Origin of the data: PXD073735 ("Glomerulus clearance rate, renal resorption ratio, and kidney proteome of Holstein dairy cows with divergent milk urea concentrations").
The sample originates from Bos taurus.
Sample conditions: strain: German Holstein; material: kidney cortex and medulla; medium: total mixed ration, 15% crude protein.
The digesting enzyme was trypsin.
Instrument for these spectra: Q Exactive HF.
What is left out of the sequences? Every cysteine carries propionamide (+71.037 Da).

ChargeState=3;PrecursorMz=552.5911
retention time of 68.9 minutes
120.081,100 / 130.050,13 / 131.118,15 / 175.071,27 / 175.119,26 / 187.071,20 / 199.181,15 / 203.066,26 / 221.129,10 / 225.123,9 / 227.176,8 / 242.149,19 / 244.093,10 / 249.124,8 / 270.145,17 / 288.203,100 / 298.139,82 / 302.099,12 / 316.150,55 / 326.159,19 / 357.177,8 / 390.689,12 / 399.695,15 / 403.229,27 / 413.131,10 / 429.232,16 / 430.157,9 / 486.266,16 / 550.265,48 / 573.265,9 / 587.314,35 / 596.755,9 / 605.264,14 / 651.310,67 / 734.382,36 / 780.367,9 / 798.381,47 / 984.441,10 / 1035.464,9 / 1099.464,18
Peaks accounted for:
| m/z | ion |
|---|---|
| 175.119 | y1 +R |
| 288.203 | y2 +L |
| 403.229 | y3 +D |
| 550.265 | y4 +M(+15.99) |
| 651.310 | y5 +T |
| 326.159 | y5²⁺ |
| 798.381 | y6 +F |
| 399.695 | y6²⁺ |
| 984.441 | y8 +GE |
| 1099.464 | y9 +D |
| 203.066 | b2 +DS |
| 316.150 | b3 +L |
| 429.232 | b4 +L |
| 486.266 | y4-CH4SO |
| 587.314 | y5-CH4SO |
| 734.382 | y6-CH4SO |
| 780.367 | y6-H2O |
| 390.689 | y6-H2O²⁺ |
| 605.264 | y10-H2O²⁺ |
| 298.139 | b3-H2O |
| 175.071 | a2 |
| 187.071 | int GE |
| 199.181 | int LL-CO |
| 221.129 | int FT-CO |
| 227.176 | int LL |
| 242.149 | int LQ |
| 244.093 | int QD |
| 249.124 | int FT |
| 302.099 | int DGE |
| 357.177 | int LQD |
| 430.157 | int QDGE |
| 120.081 | imm. F |
Peptide: DSLLQDGEFTM(+15.99)DLR
Probability: 0.99
Modified residues: oxidation on M11; Molecular formula: C69H110N18O27S; Precursor mass error: +0.4 ppm; Bonds covered: 11 of 13; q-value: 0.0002; Observed mass: 1654.751 Da; Order taken from the database: D1-S2, G7-E8